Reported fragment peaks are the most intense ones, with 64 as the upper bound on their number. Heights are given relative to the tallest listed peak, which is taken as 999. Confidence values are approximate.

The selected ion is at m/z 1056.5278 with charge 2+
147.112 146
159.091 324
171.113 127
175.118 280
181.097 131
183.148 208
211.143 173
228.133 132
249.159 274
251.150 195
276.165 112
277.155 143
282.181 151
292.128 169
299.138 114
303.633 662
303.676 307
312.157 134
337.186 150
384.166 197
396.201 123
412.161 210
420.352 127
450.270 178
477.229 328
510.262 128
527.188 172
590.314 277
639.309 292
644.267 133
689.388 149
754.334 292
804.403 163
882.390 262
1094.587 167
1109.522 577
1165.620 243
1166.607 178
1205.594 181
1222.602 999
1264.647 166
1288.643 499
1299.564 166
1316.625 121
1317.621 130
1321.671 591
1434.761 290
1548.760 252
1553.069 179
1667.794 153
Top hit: YLTADNLVLNLQDESFTR [0.99]
Modifications: none
Theoretical neutral mass: 2111.0535 Da
Mass error: -5.9 ppm
Backbone bonds with an ion: 11 of 17
Protein: Prohibitin-2 (PHB2, Q99623)
Position in protein: 272-289
Organism: Homo sapiens
Precursor neutral mass: 2111.041 Da
Specificity: one end was not made by the enzyme
Marked peaks: 175.118 y1, 249.159 a2, 276.165 y2, 277.155 b2, 510.262 y4, 639.309 y5, 754.334 y6, 882.390 y7, 1109.522 y9, 1205.594 y10-NH3, 1222.602 y10, 1321.671 y11, 1434.761 y12

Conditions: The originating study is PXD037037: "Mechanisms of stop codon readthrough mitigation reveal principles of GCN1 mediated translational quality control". The study's record names Caenorhabditis elegans and Homo sapiens. Peptides were generated by digestion with trypsin. Instrument: Q Exactive HF; fragmentation: HCD.